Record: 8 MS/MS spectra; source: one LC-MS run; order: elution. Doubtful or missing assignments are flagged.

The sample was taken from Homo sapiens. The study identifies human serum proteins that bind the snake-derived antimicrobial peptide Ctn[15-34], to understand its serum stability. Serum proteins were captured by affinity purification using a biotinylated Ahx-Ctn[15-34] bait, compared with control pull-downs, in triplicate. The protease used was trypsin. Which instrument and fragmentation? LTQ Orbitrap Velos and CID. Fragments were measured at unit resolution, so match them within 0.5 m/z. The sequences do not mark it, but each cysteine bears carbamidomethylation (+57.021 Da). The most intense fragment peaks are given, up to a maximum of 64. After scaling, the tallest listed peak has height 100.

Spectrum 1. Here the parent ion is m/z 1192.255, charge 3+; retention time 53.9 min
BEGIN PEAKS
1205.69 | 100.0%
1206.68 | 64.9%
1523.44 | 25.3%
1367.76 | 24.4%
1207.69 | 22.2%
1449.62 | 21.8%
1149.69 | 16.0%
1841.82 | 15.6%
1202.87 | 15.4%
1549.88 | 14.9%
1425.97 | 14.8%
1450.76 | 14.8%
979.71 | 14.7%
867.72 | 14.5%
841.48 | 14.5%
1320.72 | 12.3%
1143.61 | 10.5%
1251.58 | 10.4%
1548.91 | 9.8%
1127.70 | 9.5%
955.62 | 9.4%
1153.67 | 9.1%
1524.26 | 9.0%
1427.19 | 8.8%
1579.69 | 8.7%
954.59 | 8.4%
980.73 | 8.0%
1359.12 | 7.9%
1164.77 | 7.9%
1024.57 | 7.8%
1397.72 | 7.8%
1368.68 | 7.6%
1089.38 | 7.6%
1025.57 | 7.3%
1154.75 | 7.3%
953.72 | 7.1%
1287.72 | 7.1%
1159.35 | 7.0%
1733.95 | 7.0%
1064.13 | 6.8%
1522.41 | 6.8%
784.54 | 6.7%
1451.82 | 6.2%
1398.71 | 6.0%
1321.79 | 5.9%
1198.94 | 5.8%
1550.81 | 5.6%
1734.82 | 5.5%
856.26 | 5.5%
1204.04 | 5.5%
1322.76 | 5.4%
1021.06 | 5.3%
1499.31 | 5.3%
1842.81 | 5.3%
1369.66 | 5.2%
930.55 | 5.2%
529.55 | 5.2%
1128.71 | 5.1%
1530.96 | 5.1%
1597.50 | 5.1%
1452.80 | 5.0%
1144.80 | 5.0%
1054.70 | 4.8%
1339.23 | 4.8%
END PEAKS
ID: LKCQPVDCGIPESIEN[+0.9840]GKVEDPESTLFGSVIR [good, 90%]
Mods: deamidation on N16
Taxon: Homo sapiens
Fragment annotation:
| m/z | ion |
|---|---|
| 1205.69 | y11 |
| 1206.68 | y11 isotope |
| 1523.44 | y28 2+ |
| 1367.76 | y25 2+ |
| 1449.62 | y13 or b26 2+ |
| 1841.82 | b16 |
| 1202.87 | y22 2+ |
| 979.71 | y9 |
| 867.72 | y16 2+ |
| 841.48 | b7 |
| 1320.72 | y12 |
| 1143.61 | a10 |
| 1251.58 | b11-NH3 |
| 1548.91 | y14 |
| 1153.67 | b10-H2O |
| 1579.69 | b14-H2O |
| 980.73 | y9 isotope |
| 1397.72 | b12 |
| 1154.75 | b10-H2O isotope |
| 1287.72 | y24 2+ |
| 1733.95 | y16 |
| 1398.71 | b12 isotope |
| 1321.79 | y12 isotope |
| 1734.82 | y16 isotope |
| 1842.81 | b16 isotope |
| 1530.96 | y14-H2O |
| 1054.70 | b19-H2O 2+ |

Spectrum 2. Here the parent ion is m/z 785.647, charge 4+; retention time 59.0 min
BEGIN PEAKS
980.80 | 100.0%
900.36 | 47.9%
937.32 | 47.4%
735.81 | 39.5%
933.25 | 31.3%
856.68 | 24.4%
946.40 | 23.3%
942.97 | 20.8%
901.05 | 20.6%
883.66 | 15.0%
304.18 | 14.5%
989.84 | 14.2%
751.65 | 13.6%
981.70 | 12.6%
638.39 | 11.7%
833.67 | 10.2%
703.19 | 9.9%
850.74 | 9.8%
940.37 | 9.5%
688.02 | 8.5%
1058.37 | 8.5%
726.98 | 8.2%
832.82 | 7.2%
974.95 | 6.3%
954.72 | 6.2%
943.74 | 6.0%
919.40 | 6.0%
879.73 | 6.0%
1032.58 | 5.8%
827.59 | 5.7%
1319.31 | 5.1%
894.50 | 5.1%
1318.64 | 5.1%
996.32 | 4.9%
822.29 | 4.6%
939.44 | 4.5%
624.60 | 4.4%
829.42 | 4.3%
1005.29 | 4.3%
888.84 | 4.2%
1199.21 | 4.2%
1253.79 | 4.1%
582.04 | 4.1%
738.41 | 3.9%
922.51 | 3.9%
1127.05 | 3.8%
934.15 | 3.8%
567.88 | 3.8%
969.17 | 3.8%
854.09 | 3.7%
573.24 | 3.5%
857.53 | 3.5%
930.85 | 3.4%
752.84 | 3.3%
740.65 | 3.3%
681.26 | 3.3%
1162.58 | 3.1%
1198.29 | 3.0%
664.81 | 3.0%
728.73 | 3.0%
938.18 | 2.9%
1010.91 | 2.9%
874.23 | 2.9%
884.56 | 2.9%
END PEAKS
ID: not identified

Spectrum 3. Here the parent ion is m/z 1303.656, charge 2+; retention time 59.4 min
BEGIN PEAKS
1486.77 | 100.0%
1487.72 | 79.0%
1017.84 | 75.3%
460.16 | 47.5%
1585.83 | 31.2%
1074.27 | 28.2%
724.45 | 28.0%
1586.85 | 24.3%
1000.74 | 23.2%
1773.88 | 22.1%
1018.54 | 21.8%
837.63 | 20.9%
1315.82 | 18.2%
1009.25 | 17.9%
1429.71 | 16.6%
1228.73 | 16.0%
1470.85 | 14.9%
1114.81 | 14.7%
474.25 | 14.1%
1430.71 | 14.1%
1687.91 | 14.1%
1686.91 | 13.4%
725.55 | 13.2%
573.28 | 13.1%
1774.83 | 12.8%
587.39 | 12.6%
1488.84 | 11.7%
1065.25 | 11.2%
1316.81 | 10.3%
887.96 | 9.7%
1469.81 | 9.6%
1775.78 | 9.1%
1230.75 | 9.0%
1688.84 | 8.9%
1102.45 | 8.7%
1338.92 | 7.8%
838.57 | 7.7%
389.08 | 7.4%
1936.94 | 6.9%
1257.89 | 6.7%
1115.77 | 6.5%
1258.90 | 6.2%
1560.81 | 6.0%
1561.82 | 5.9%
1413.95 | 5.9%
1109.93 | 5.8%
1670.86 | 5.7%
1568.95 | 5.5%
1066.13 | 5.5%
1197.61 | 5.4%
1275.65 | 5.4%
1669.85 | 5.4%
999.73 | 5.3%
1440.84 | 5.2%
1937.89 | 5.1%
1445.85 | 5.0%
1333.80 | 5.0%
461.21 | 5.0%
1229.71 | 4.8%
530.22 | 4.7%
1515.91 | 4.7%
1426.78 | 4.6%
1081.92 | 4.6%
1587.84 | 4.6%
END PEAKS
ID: [+27.9949]-TMQALPYSTVGNSNNYLHLSVLR [fair, 65%]; else T[+27.9949]MQALPYSTVGNSNNYLHLSVLR [speculative, 20%]
Same sequence; the site is what is uncertain.
Taxon: Homo sapiens
Fragment annotation, taking the likeliest candidate:
| m/z | ion |
|---|---|
| 1486.77 | y13 |
| 1487.72 | y13 isotope |
| 1017.84 | y18 2+ |
| 460.16 | b4 |
| 1585.83 | y14 |
| 1074.27 | y19 2+ |
| 724.45 | y6 |
| 1586.85 | y14 isotope |
| 1000.74 | y8 |
| 1773.88 | y16 |
| 837.63 | y7 |
| 1315.82 | y11 |
| 1429.71 | y12 |
| 1228.73 | y10 |
| 1114.81 | y9 |
| 474.25 | y4 |
| 1430.71 | y12 isotope |
| 1687.91 | y15 isotope |
| 1686.91 | y15 |
| 725.55 | y6 isotope |
| 573.28 | b5 |
| 1774.83 | y16 isotope |
| 587.39 | y5 |
| 1065.25 | y19-H2O 2+ |
| 1316.81 | y11 isotope |
| 887.96 | y16 2+ |
| 1469.81 | y13-NH3 |
| 1102.45 | b10-H2O |
| 838.57 | y7 isotope |
| 389.08 | b3 |
| 1936.94 | y17 |
| 1115.77 | y9 isotope |
| 1670.86 | y15-NH3 isotope |
| 1568.95 | y14-NH3 |
| 1669.85 | y15-NH3 |
| 1937.89 | y17 isotope |
| 461.21 | b4 isotope |
| 1229.71 | y10 isotope |

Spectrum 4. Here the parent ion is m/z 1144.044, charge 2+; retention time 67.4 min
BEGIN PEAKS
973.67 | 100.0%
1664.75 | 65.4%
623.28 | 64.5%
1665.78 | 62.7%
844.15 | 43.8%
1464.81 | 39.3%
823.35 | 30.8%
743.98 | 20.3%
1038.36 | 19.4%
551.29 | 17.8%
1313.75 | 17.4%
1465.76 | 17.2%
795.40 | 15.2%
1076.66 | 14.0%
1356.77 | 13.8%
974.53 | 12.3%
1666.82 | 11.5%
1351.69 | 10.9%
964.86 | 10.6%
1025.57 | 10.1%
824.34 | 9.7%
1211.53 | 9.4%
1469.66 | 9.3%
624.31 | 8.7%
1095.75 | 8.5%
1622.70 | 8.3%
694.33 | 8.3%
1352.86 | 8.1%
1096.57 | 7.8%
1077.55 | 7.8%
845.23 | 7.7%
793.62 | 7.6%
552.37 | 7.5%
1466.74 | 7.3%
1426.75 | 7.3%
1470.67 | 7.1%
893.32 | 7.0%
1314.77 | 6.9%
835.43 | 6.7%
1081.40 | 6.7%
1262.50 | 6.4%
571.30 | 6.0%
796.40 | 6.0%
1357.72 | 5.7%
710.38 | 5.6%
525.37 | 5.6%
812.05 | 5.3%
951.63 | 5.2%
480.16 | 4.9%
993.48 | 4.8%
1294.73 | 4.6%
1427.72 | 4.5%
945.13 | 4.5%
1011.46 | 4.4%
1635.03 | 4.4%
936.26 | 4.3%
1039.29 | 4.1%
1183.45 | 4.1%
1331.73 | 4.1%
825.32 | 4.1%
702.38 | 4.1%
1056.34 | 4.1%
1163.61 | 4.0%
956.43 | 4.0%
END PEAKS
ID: unidentified

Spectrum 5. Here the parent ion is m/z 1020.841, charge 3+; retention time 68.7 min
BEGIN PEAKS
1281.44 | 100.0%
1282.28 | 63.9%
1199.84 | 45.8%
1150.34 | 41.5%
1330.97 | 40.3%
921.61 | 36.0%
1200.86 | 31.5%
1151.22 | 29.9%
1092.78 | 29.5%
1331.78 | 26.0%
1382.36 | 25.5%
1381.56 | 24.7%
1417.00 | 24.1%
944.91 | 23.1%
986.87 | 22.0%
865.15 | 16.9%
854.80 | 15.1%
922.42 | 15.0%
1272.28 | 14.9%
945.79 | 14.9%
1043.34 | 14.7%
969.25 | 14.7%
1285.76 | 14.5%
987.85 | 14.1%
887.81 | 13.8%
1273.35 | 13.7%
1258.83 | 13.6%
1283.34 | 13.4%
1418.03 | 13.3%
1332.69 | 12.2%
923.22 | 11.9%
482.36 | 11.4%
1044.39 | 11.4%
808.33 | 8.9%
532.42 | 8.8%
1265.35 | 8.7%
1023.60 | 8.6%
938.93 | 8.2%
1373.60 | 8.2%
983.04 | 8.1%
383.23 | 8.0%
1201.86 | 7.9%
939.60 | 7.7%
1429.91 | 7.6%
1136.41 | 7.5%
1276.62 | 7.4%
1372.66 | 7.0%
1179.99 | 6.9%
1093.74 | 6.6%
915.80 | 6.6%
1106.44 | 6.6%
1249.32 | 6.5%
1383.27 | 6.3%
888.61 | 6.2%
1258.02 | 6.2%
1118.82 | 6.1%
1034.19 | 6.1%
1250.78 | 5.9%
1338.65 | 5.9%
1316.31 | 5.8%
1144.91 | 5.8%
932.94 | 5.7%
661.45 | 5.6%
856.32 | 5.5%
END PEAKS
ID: DLATVYVDVLKDS[+27.9949]GRDYVSQFEGSALGK [good, 85%]; else another sequence or form [speculative, 15%]
Mods: formylation on S13
Taxon: Homo sapiens
Fragment annotation:
| m/z | ion |
|---|---|
| 1281.44 | y23 2+ |
| 1199.84 | y22 2+ |
| 1150.34 | y21 2+ |
| 1330.97 | y24 2+ |
| 921.61 | y25 3+ |
| 1092.78 | y20 2+ |
| 1381.56 | y25 2+ |
| 1417.00 | y26 2+ |
| 944.91 | y26 3+ |
| 986.87 | y18 2+ |
| 865.15 | y16 2+ |
| 854.80 | y23 3+ |
| 1272.28 | y23-H2O 2+ |
| 1043.34 | y19 2+ |
| 1285.76 | y12 |
| 482.36 | b5-H2O |
| 808.33 | y8 |
| 532.42 | y6 |
| 1265.35 | b22 2+ |
| 1023.60 | y10 |
| 383.23 | b4-H2O |
| 1034.19 | y19-H2O 2+ |
| 661.45 | y7 |

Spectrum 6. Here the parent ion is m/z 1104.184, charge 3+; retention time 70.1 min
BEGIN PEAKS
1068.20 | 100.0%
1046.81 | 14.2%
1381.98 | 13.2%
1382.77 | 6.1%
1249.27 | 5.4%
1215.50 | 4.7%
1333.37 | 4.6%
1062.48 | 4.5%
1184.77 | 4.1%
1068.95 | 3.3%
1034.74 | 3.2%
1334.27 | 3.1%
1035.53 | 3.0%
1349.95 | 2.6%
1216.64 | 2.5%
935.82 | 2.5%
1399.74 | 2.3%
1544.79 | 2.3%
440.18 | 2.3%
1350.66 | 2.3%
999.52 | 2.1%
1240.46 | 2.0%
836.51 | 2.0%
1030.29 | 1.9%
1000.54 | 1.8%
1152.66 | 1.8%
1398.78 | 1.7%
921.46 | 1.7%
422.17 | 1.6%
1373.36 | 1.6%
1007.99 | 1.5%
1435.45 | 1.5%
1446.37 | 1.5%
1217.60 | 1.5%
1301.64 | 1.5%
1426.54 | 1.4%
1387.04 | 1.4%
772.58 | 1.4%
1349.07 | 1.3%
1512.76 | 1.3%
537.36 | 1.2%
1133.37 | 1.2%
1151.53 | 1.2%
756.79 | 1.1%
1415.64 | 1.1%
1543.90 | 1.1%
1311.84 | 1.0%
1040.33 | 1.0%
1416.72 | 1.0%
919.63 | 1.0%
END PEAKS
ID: QAKEPCVESLVSQYFQ[+0.9840]TVTDYGKDLM[+15.9949]EK [speculative, 25%]; else Q[+0.9840]AKEPCVESLVSQYFQTVTDYGKDLM[+15.9949]EK [speculative, 25%]; else QAKEPCVESLVSQ[+0.9840]YFQTVTDYGKDLM[+15.9949]EK [speculative, 20%]; else QAKEPCVESLVSQYFQTVTDYGKDLM[+15.9949]EK at M+1 [speculative, 10%]; else another sequence or form [speculative, 20%]
Fragment annotation, taking the likeliest candidate:
| m/z | ion |
|---|---|
| 1215.50 | y10 |
| 1216.64 | y10 isotope |
| 1544.79 | y13 |
| 440.18 | b4-NH3 |
| 999.52 | y8 |
| 836.51 | y7 |

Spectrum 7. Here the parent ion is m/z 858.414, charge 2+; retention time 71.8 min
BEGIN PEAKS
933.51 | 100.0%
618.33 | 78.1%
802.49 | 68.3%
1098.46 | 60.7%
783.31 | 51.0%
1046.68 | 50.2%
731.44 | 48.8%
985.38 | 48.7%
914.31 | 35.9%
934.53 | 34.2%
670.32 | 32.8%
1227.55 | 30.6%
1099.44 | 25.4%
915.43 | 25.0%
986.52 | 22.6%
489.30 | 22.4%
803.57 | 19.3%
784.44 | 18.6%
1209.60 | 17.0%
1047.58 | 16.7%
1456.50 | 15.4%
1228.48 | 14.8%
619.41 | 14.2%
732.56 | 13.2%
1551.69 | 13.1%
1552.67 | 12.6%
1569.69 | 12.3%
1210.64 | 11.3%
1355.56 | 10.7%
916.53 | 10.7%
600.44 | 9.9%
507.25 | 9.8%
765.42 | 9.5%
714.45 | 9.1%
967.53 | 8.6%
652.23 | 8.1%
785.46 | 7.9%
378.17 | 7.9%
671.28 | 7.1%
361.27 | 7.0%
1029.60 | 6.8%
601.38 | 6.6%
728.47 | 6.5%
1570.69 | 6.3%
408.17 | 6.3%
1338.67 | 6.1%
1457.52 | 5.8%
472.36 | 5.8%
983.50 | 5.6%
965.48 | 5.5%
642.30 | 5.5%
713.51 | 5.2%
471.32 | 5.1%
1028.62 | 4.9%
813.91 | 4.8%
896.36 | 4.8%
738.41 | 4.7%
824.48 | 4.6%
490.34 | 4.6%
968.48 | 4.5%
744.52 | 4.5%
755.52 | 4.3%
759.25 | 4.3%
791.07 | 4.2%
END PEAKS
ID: DFDEYIMAIEQTIK [firm, 99%]
Mods: none
Taxon: Homo sapiens
Fragment annotation:
| m/z | ion |
|---|---|
| 933.51 | y8 |
| 618.33 | y5 |
| 802.49 | y7 |
| 1098.46 | b9 |
| 783.31 | b6 |
| 1046.68 | y9 |
| 731.44 | y6 |
| 985.38 | b8 |
| 914.31 | b7 |
| 934.53 | y8 isotope |
| 670.32 | b5 |
| 1227.55 | b10 |
| 1099.44 | b9 isotope |
| 915.43 | b7 isotope |
| 986.52 | b8 isotope |
| 489.30 | y4 |
| 803.57 | y7 isotope |
| 1209.60 | y10 |
| 1047.58 | y9 isotope |
| 1456.50 | b12 |
| 1228.48 | b10 isotope |
| 619.41 | y5 isotope |
| 732.56 | y6 isotope |
| 1551.69 | b13-H2O |
| 1569.69 | b13 |
| 1210.64 | y10 isotope |
| 1355.56 | b11 |
| 507.25 | b4 |
| 765.42 | b6-H2O |
| 714.45 | y6-NH3 |
| 967.53 | b8-H2O |
| 652.23 | b5-H2O |
| 378.17 | b3 |
| 671.28 | b5 isotope |
| 361.27 | y3 |
| 1029.60 | y9-NH3 |
| 1570.69 | b13 isotope |
| 1338.67 | y11 |
| 1457.52 | b12 isotope |
| 472.36 | y4-NH3 |
| 642.30 | a5 |
| 713.51 | y6-H2O |
| 471.32 | y4-H2O |
| 1028.62 | y9-H2O |
| 896.36 | b7-H2O |
| 490.34 | y4 isotope |
| 968.48 | b8-H2O isotope |

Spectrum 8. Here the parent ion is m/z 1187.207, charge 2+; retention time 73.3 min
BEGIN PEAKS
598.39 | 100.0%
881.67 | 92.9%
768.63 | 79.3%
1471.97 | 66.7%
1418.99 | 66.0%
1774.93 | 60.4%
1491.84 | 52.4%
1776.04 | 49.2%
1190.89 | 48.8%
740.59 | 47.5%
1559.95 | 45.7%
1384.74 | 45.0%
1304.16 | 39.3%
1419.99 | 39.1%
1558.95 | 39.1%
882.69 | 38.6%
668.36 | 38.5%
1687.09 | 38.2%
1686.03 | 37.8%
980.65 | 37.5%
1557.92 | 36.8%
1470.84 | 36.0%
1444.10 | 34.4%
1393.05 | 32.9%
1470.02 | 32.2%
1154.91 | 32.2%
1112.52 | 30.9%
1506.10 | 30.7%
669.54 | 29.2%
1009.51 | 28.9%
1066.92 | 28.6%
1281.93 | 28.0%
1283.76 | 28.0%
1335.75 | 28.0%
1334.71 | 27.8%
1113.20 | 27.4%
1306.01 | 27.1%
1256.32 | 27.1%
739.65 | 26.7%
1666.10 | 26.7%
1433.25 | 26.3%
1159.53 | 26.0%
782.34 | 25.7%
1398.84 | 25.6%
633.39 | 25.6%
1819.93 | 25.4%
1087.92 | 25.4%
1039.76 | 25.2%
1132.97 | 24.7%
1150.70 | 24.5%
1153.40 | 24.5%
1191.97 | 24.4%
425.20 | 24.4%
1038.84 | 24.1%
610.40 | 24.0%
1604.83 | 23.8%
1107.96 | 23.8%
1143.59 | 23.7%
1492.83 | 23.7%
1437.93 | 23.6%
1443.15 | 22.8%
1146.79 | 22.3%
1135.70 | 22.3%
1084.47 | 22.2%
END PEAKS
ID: VVLSSGSGPGLDLPLVLGLPLQLK at M+1 [tentative, 60%]; else another sequence or form [tentative, 40%]
Fragment annotation:
| m/z | ion |
|---|---|
| 598.39 | y5 |
| 881.67 | y8 |
| 768.63 | y7 |
| 1418.99 | y13 |
| 1774.93 | b19 |
| 1491.84 | b16 |
| 1776.04 | b19 isotope |
| 1190.89 | y11 |
| 1304.16 | y12 |
| 1419.99 | y13 isotope |
| 882.69 | y8 isotope |
| 1687.09 | y16 isotope |
| 1686.03 | y16 |
| 980.65 | y9 |
| 1393.05 | b15 |
| 1087.92 | y22 2+ |
| 1191.97 | y11 isotope |
| 1604.83 | b17 |
| 1492.83 | b16 isotope |